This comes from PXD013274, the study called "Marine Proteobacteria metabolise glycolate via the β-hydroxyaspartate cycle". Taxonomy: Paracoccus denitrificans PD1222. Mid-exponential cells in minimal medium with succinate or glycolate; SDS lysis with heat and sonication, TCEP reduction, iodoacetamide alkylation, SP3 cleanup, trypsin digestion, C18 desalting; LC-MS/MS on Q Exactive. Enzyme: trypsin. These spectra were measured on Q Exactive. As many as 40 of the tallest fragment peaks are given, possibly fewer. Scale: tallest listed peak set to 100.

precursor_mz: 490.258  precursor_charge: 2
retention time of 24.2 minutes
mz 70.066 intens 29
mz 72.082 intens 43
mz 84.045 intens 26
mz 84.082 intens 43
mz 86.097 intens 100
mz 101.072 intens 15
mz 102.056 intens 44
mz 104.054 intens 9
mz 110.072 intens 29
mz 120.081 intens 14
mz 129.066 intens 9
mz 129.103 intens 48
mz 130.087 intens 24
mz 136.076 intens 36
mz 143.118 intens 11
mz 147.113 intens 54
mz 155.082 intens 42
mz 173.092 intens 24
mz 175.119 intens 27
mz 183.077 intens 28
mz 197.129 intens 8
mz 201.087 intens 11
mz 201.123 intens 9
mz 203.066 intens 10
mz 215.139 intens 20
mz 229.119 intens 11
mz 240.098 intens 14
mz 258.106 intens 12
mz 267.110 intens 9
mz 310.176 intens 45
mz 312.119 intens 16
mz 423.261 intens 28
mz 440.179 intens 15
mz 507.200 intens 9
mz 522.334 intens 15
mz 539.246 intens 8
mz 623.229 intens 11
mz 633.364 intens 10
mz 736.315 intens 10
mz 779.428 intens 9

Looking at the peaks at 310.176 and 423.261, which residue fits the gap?
With a residue mass of 113.084, leucine or isoleucine (L/I) matches the gap of 113.085.

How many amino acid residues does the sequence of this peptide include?
Number of residues: 8.

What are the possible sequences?
EAEQVLYK
Probability: 0.99

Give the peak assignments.
immonium L/I: 86.10
y1: 147.11
y1-H2O: 129.10
y2: 310.18
a1: 102.06
immonium V: 72.08
immonium K-NH3: 84.08
immonium Y: 136.08
y3: 423.26
b2-H2O: 183.08
immonium E-H2O: 84.05
y1-NH3: 130.09
a2: 173.09
b3-H2O: 312.12
immonium Q: 101.07
y4: 522.33
b4-H2O: 440.18
b2: 201.09
y5-NH3: 633.36
y6: 779.43
b5-H2O: 539.25